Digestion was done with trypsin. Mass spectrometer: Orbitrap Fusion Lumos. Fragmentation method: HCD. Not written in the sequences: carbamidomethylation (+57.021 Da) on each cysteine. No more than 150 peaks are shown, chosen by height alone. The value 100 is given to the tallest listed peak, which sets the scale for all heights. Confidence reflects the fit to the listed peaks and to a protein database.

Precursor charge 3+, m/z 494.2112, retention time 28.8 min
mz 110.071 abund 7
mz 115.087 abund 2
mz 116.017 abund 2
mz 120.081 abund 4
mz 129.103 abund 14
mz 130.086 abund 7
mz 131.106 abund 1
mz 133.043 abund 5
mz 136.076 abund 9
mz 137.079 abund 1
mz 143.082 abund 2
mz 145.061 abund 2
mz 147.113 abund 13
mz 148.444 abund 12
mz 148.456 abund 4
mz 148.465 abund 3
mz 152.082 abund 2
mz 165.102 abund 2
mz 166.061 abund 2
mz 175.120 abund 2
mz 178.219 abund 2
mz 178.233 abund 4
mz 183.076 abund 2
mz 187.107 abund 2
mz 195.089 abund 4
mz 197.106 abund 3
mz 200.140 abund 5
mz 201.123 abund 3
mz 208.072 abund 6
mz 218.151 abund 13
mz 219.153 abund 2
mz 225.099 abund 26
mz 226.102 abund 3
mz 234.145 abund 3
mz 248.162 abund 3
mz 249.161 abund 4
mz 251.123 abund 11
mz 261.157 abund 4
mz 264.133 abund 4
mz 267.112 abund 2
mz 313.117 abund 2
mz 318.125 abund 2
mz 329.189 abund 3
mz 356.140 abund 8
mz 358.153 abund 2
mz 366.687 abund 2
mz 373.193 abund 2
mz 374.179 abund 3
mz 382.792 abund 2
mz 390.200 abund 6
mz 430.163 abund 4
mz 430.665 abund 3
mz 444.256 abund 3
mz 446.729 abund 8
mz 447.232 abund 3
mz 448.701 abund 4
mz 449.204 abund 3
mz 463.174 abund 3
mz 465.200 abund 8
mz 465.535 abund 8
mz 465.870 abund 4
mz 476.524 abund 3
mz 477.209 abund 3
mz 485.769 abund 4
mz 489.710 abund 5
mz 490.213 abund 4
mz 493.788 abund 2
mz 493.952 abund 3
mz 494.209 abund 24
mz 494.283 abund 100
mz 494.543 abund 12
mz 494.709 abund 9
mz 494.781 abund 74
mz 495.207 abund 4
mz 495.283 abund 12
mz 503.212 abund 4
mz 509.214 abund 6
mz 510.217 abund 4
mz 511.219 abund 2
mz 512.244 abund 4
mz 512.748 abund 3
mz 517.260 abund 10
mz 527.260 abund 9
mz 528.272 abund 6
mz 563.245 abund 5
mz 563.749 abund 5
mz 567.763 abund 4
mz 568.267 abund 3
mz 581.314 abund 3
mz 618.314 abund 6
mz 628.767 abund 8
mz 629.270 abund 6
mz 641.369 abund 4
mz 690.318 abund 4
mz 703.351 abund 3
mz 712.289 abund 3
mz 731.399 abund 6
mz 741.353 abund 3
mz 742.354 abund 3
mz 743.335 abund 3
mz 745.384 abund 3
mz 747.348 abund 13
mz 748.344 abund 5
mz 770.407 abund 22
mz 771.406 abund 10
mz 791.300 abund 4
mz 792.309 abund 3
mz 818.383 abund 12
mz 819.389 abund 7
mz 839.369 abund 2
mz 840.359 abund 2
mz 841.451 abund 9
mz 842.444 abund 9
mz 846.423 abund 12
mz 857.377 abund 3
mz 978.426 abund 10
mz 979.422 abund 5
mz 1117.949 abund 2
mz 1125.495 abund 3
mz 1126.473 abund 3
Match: SHMFCAGYHEGGK - 0.99
Modifications: only the fixed ones
Monoisotopic mass: 1479.6024 Da
Interpreted peaks:
imm. H: 110.071
imm. F: 120.081
y1-H2O: 129.103
y1-NH3: 130.086
imm. C(cam): 133.043
imm. Y: 136.076
imm. Y iso1: 137.079
y1: 147.113
y2-NH3: 187.107
a2: 197.106
b2: 225.099
b2 iso1: 226.102
y3: 261.157
y5++: 264.133
b3: 356.140
int GYH: 358.153
y7++: 374.179
y4: 390.200
y12+++: 465.200
y12+++ iso1: 465.535
y12+++ iso2: 465.870
y9++: 489.710
y9++ iso1: 490.213
p+++: 494.209
p+++ iso1: 494.543
b4: 503.212
y5: 527.260
y10++: 563.245
y10++ iso1: 563.749
y11++: 628.767
y11++ iso1: 629.270
y6: 690.318
y7: 747.348
b7: 791.300
b7 iso1: 792.309
y8: 818.383
y8 iso1: 819.389
y9: 978.426
y9 iso1: 979.422
y10: 1125.495